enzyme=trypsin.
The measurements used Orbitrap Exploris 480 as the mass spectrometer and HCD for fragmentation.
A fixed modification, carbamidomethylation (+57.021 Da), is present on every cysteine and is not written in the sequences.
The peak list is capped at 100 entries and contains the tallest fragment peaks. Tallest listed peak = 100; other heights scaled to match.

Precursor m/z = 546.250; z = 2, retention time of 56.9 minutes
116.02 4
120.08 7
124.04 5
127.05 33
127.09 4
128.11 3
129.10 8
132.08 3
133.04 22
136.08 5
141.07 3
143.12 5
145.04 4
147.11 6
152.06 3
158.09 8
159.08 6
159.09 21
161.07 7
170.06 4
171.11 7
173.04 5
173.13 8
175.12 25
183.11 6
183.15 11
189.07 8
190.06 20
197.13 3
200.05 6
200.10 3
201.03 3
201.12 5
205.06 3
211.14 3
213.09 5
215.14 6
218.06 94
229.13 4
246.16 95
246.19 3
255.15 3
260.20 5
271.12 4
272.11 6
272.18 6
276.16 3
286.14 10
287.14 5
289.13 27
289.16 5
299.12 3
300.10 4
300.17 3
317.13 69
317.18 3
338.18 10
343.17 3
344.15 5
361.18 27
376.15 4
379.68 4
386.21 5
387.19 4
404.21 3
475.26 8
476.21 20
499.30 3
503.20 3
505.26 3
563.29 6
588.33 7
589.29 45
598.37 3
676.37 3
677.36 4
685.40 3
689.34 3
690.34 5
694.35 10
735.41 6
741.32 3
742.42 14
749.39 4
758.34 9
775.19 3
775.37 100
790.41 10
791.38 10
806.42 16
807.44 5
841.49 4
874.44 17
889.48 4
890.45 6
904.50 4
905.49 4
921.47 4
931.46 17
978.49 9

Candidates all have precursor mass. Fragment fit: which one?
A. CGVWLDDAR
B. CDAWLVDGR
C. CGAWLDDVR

Candidate A, CGVWLDDAR.

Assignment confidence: high, 99%
Identified fragments: 133.04 a1; 158.09 y1-17; 159.09 imm(W); 175.12 y1; 190.06 a2; 200.05 b2-18; 218.06 b2; 229.13 y2-17; 246.16 y2; 272.18 internal WL-28; 286.14 y5-18^2; 289.13 a3; 299.12 b3-18; 300.17 internal WL; 317.13 b3; 343.17 y3-18; 344.15 y3-17; 361.18 y3; 379.68 y6-17^2; 476.21 y4; 589.29 y5; 758.34 y6-17; 775.37 y6; 874.44 y7; 931.46 y8
Probable co-eluting peptide: LGDAFLAQEK, charge 2, m/z 546.29; its peaks: 147.11 y1; 171.11 b2; 276.16 y2; 588.33 y5; 735.41 y6; 921.47 y8; 978.49 y9